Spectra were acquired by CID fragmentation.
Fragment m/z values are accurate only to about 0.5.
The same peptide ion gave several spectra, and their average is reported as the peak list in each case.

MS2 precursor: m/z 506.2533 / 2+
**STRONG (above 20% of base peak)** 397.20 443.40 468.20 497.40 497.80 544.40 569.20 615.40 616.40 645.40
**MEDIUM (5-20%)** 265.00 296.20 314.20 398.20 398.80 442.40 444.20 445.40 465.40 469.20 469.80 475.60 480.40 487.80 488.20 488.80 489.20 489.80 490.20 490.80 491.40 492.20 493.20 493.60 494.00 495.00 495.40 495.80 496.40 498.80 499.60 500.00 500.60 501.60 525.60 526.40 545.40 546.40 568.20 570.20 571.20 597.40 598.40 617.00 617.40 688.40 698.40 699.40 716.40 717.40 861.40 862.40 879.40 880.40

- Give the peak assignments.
  prec-H2O²⁺ at 497.40; b6 at 615.40; y3 at 397.20; y5 at 569.20; y4 at 468.20; b4 at 443.40; b5 at 544.40; b6 13C at 616.40; b6-H2O at 597.40; b8 at 879.40; y6 or b7-H2O at 698.40; y3 13C at 398.20; b7 at 716.40; y2 or b3-H2O at 296.20; b8-H2O at 861.40; y5 13C at 570.20; y4 13C at 469.20; b8 13C at 880.40; b4 13C at 444.20; b3 at 314.20; b6-H2O 13C at 598.40; b5-H2O at 526.40; b5 13C at 545.40; b7 13C at 717.40; b8-H2O 13C at 862.40

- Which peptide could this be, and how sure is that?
  SLIETATYN, 0.99

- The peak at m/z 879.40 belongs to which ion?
  The peak at m/z 879.40 belongs to b8, i.e. the first 8 residues (SLIETATY), charge 1+.

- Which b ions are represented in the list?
  b3, b4, b5, b6, b7 and b8.

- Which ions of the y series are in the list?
  y3, y4 and y5.